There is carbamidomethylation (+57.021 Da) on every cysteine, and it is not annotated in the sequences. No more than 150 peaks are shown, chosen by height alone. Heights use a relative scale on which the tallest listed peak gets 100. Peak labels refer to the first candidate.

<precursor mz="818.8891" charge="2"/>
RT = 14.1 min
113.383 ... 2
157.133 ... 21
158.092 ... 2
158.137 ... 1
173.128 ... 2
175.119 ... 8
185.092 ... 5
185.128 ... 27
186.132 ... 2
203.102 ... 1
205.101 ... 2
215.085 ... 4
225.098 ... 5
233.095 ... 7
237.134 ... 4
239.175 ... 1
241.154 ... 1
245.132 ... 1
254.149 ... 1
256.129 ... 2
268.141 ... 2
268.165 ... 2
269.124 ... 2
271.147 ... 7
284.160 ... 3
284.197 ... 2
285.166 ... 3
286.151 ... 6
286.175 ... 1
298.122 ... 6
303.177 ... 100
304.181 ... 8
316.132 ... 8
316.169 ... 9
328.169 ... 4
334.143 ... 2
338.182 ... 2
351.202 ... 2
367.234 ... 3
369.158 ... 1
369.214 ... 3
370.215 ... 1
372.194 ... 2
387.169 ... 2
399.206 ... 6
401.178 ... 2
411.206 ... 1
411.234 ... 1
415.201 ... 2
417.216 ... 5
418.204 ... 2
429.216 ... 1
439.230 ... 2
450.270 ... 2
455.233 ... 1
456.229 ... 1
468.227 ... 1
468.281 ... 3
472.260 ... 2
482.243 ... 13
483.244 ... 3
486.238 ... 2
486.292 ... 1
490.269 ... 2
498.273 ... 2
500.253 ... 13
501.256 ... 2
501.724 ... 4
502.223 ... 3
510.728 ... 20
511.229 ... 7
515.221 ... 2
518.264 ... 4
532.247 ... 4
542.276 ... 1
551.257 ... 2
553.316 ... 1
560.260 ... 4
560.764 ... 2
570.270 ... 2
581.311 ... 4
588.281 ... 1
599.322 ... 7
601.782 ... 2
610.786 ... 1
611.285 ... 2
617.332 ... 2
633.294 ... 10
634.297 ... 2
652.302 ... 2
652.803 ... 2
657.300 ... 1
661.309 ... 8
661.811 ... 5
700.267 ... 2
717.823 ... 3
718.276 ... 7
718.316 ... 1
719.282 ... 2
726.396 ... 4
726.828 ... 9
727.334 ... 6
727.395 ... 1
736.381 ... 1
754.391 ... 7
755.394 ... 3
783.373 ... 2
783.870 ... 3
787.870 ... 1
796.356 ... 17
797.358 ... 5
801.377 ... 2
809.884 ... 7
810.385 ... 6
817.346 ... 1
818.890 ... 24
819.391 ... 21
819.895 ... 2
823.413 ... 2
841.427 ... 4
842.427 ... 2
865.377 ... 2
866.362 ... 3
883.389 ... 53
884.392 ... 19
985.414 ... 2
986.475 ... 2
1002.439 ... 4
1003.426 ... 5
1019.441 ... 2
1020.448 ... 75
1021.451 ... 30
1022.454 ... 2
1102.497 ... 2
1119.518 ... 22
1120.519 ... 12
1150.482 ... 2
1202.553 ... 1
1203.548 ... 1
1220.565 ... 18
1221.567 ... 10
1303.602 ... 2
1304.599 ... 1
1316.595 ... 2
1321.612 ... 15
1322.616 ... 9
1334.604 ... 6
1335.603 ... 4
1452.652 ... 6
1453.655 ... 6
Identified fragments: y1 175.119, y2 303.177, y3 418.204, y4 532.247, y5 633.294, y6 796.356, y7 883.389, y8 1020.448, y8^2 510.728, y9 1119.518, y9^2 560.260, y10 1220.565, y10^2 610.786, y11 1321.612, y11^2 661.309, y12 1452.652, y12^2 726.828, y13^2 783.373, b2 185.128, b3 316.169, b4 417.216, b5 518.264, b6 617.332, b7 754.391, b8 841.427, b12 1334.604, y1-17 158.092, y2-18 285.166, y2-17 286.151, y3-17 401.178, y4-17 515.221, y7-18 865.377, y7-17 866.362, y8-18 1002.439, y8-17 1003.426, y8-18^2 501.724, y9-17 1102.497, y9-18^2 551.257, y10-17 1203.548, y11-18 1303.602, y11-18^2 652.302, y11-17^2 652.803, y12-18^2 717.823, y12-17^2 718.316, b4-18 399.206, b5-18 500.253, b6-18 599.322, b7-18 736.381, b8-18 823.413, b9-18 986.475, b11-17 1202.553, b11-17^2 601.782, b12-18 1316.595, a2 157.133, a5 490.269, a7 726.396, precursor-18^2 809.884, precursor^2 818.890, int TT-18 185.092, int TT 203.102, int MT-28 205.101, int MT-18 215.085, int HS 225.098, int MT 233.095, int VH 237.134, int LM 245.132, int MTT-18 316.132, int MTT 334.143, int TVH 338.182, int TTVH 439.230, a2 iso1 158.137, b2 iso1 186.132, y2 iso1 304.181, b5-18 iso1 501.256, y8-18^2 iso1 502.223, y8^2 iso1 511.229, y9^2 iso1 560.764, y10^2 iso1 611.285, y5 iso1 634.297, y11^2 iso1 661.811, y12^2 iso1 727.334, a7 iso1 727.395, b7 iso1 755.394, y13^2 iso1 783.870, y6 iso1 797.358, precursor-18^2 iso1 810.385, precursor^2 iso1 819.391, precursor^2 iso2 819.895, b8 iso1 842.427, y7 iso1 884.392, y8 iso1 1021.451, y8 iso2 1022.454, y9 iso1 1120.519, y10 iso1 1221.567, y11-18 iso1 1304.599, y11 iso1 1322.616, b12 iso1 1335.603, y12 iso1 1453.655
Proposed peptides: {"ALMTTVHSYTNDQR": "firm, 99%"}
Precursor error: -2.4 ppm | Matched intensity: 87% | Backbone bonds with an ion: 13 of 13 | Taxon: Coprothermobacter proteolyticus | Observed mass: 1635.764 Da | Order taken from the database: none

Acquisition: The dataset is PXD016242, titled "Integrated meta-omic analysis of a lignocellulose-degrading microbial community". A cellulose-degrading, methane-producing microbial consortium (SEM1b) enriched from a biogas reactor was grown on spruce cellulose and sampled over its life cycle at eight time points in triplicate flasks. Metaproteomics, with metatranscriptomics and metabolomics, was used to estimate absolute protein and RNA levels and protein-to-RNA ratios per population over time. Conditions of this sample: organism: SEM1b microbial consortium (Ruminiclostridium thermocellum, Coprothermobacter proteolyticus, Methanothermobacter thermautotrophicus and others); material: cells from culture; medium: spruce cellulose medium; time: 13 h. The protease here was trypsin. Note that the data were acquired on Q Exactive with HCD fragmentation.